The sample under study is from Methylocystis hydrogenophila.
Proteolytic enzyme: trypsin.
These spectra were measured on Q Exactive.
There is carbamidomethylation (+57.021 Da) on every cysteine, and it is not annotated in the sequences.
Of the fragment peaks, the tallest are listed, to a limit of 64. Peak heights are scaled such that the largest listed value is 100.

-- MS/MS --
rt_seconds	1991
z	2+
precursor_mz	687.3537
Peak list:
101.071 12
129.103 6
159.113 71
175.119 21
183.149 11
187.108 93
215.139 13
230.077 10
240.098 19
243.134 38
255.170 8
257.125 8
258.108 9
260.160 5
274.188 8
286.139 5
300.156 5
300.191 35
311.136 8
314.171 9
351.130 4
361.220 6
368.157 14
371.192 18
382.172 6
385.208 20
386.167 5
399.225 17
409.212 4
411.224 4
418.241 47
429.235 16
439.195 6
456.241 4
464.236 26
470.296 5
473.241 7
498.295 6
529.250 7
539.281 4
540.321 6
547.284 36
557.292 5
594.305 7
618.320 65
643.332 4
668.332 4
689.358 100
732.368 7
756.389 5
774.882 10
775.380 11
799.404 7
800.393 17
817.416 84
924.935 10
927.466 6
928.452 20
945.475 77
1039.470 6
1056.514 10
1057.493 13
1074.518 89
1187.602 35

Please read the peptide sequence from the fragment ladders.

From precursor m/z 687.3537 and charge 2+, the neutral mass comes to 1372.693 Da.

The y ions, taken from the C-terminus, build up from water plus a proton (19.018):
y1 175.119: +156.101 = R
y2 274.188: +99.069 = V
y3 361.220: +87.032 = S
y4 418.241: +57.021 = G
y5 547.284: +129.043 = E
y6 618.320: +71.036 = A
y7 689.358: +71.038 = A
y8 817.416: +128.058 = Q
y9 945.475: +128.059 = Q
y10 1074.518: +129.043 = E
y11 1187.602: +113.084 = L/I
Step from the final y ion to the whole peptide (MH+): 186.10 = a gap consistent with W, or S + V

b ions read from the N-terminal end; the starting point is a proton (1.007):
b2 187.108: +186.101 = a gap consistent with S + V
b3 300.191: +113.083 = L/I
b4 429.235: +129.044 = E
b5 557.292: +128.057 = Q
b7 756.389: +199.097 = a gap consistent with A + Q

Putting the steps together: {186.101}LEQQAAEGSVR. This is not a full sequence. Mass does not tell L from I, so L stands for either.

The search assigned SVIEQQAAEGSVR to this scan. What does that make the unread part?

The gap of 186.101 is SV, calculated 186.100.
Whole peptide: calculated 1372.695 Da, measured 1372.693.

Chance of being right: 0.99
Fragment assignments: imm(Q) = 101.07, a2 = 159.11, y1 = 175.12, b2 = 187.11, int IE-CO = 215.14, int EQ-H2O = 240.10, int IE = 243.13, int QQ = 257.13, int EQ = 258.11, y2 = 274.19, b3 = 300.19, y3 = 361.22, int EQQ-H2O = 368.16, int IEQ = 371.19, int EQQ = 386.17, y8++ = 409.21, b4-H2O = 411.22, y4 = 418.24, b4 = 429.24, y9-H2O++ = 464.24, y9++ = 473.24, y10-NH3++ = 529.25, b5-H2O = 539.28, y5 = 547.28, b5 = 557.29, y11++ = 594.31, y6 = 618.32, y7 = 689.36, b7 = 756.39, y8-H2O = 799.40, y8-NH3 = 800.39, y8 = 817.42, y9-H2O = 927.47, y9-NH3 = 928.45, y9 = 945.48, y10-H2O = 1056.51, y10-NH3 = 1057.49, y10 = 1074.52, y11 = 1187.60